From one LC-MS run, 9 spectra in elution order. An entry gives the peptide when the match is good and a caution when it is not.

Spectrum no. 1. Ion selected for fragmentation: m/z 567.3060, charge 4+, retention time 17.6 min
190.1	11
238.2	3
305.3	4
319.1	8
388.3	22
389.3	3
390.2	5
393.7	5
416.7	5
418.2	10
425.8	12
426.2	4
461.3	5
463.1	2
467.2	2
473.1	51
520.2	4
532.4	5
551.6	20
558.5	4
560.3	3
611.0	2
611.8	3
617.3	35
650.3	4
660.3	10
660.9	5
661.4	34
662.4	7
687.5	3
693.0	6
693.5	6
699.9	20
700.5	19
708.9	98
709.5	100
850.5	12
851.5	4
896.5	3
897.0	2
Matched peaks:
| m/z | ion |
|---|---|
| 190.1 | b1 |
| 238.2 | y4²⁺ |
| 319.1 | b2 |
| 388.3 | y3 |
| 389.3 | y3 isotope |
| 390.2 | a3 |
| 418.2 | b3 |
| 425.8 | b4²⁺ |
| 473.1 | y13³⁺ |
| 611.8 | y11²⁺ |
| 617.3 | y14³⁺ |
| 660.3 | y12²⁺ |
| 699.9 | y13-H2O²⁺ |
| 708.9 | y13²⁺ |
| 850.5 | b4 |
| 851.5 | b4 isotope |
| 896.5 | b13²⁺ |
Proposed peptides:
- (+42.01)-M(+15.99)EVK(+304.21)PPPGRPQPDSGRR 95%

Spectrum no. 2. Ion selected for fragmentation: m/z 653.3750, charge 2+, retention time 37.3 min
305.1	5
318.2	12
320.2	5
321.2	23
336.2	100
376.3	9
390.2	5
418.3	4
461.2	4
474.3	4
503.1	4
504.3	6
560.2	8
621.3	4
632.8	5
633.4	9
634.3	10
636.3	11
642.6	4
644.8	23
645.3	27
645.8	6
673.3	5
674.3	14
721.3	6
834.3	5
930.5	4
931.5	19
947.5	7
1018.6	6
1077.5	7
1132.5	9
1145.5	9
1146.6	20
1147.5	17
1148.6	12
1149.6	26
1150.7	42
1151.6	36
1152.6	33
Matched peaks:
| m/z | ion |
|---|---|
| 376.3 | b1 |
| 504.3 | b3 |
| 633.4 | b4 |
| 645.3 | prec-NH3²⁺ |
| 673.3 | y6 |
| 930.5 | y9 |
Proposed peptides:
- (+304.21)-AGAESILANR 35%

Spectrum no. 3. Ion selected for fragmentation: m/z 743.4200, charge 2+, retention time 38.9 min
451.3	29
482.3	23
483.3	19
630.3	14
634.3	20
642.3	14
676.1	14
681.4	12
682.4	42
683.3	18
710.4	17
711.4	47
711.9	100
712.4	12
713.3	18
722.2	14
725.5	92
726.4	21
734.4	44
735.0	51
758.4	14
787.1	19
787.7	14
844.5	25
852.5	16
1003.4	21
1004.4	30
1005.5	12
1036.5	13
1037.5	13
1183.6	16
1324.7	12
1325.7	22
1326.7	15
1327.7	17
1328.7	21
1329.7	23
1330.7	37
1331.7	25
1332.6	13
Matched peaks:
| m/z | ion |
|---|---|
| 634.3 | b3 |
| 642.3 | y5 |
| 713.3 | b4-H2O |
| 734.4 | prec-H2O²⁺ |
| 844.5 | b5 |
| 852.5 | y7 |
| 1036.5 | b7-H2O |
| 1037.5 | b7-NH3 |
| 1183.6 | b8 |
Proposed peptides:
- (+304.21)-TNNPLPLEQR 50%

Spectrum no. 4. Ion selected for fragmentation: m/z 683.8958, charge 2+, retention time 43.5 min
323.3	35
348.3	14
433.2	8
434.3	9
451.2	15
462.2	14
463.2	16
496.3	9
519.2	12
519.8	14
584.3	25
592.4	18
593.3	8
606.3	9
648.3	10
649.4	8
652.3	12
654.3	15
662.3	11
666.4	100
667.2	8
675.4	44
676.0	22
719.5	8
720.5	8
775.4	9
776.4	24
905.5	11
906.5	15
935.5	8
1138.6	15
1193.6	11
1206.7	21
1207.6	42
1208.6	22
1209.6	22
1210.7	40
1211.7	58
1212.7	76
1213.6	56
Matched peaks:
| m/z | ion |
|---|---|
| 462.2 | y4 |
| 606.3 | b3 |
| 648.3 | y6 |
| 719.5 | b4 |
| 776.4 | b5 |
| 905.5 | b6 |
Proposed peptides:
- (+304.21)-STIIGESISR 55%

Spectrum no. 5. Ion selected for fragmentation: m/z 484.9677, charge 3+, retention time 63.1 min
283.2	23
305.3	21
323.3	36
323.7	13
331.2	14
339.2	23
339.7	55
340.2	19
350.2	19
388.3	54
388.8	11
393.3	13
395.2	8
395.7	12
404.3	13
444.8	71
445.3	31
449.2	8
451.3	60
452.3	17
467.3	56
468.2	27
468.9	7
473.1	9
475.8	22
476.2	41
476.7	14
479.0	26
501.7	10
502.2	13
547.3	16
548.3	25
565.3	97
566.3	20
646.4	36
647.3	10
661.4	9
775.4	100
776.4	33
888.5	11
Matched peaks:
| m/z | ion |
|---|---|
| 283.2 | y2²⁺ |
| 339.7 | y3²⁺ |
| 388.3 | b4²⁺ |
| 395.2 | y4-H2O²⁺ |
| 404.3 | y4²⁺ |
| 444.8 | b5²⁺ |
| 451.3 | y1 |
| 452.3 | y1 isotope |
| 479.0 | prec-H2O³⁺ |
| 547.3 | b2 |
| 548.3 | y2-NH3 |
| 565.3 | y2 |
| 566.3 | y2 isotope |
| 646.4 | b3 |
| 647.3 | b3 isotope |
| 661.4 | y3-NH3 |
| 775.4 | b4 |
| 776.4 | b4 isotope |
| 888.5 | b5 |
Proposed peptides:
- (+304.21)-ELVELNK(+304.21) 85%

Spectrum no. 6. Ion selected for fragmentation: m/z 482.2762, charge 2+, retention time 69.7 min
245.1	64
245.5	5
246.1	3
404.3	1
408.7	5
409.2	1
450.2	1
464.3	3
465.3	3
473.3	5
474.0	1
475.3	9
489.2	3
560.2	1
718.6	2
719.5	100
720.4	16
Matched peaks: no ion series assigned
Proposed peptides: unknown

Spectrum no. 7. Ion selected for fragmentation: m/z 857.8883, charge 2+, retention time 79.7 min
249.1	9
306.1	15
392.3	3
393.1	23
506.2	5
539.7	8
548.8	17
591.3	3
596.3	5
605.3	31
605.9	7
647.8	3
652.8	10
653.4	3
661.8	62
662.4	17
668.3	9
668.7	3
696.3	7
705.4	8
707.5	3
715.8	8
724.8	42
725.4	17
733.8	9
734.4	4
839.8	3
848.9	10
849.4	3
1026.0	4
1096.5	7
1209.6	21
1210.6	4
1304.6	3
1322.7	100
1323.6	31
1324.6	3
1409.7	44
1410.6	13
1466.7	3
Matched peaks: no ion series assigned
Proposed peptides: no confident match

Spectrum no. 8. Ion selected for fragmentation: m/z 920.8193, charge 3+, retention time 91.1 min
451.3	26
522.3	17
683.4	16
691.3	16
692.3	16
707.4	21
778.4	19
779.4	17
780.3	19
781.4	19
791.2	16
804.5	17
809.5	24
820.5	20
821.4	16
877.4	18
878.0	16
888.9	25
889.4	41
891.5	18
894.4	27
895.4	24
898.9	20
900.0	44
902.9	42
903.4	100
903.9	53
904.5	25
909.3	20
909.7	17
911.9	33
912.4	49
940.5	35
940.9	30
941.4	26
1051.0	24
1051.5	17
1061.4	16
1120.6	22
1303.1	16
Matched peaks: no ion series assigned
Proposed peptides: unidentified

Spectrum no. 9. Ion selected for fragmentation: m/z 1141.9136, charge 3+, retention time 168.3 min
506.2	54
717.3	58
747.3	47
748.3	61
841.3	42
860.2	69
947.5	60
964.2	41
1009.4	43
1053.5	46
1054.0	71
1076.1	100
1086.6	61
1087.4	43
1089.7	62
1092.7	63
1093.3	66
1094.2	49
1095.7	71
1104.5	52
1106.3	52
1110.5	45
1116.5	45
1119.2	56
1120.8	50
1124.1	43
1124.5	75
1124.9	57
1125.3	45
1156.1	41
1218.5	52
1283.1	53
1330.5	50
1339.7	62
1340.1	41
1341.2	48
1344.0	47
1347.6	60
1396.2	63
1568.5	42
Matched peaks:
| m/z | ion |
|---|---|
| 506.2 | y4 |
| 717.3 | b4 |
| 747.3 | y6 |
| 860.2 | y7 |
| 947.5 | b6 or b16²⁺ |
| 1283.1 | b22²⁺ |
| 1339.7 | b23²⁺ |
| 1396.2 | b24²⁺ |
Proposed peptides:
- (+304.21)-LAEVTESSNQDALSGSSDLLELLLQEDSR 60%

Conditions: Derived from Homo sapiens. Ramos cells treated with competitors (50 µM, 3 h) then alkyne probes (10 µM, 1 h); lysate click-conjugated to biotin-azide, streptavidin-enriched, on-bead trypsin digest, TMT labelled, fractionated; C18 nanoLC, Orbitrap MS3-based TMT quantification. Experimental condition: strain: Ramos; material: cells; extract: streptavidin enrichment of probe-labelled proteins (protein-directed ABPP); method: TMT multiplex, MS3, Orbitrap; multiplexed conditions: DMSO or competitors FWG-1A, FWG-1B, FWG-2A, FWG-2B (50 µM, 3 h) followed by alkyne probes FWG-3A, FWG-3B, FWG-4A, FWG-4B (10 µM, 1 h); fraction: 06. Digest: trypsin. Fragmented using CID. Fragment m/z values are accurate only to about 0.5.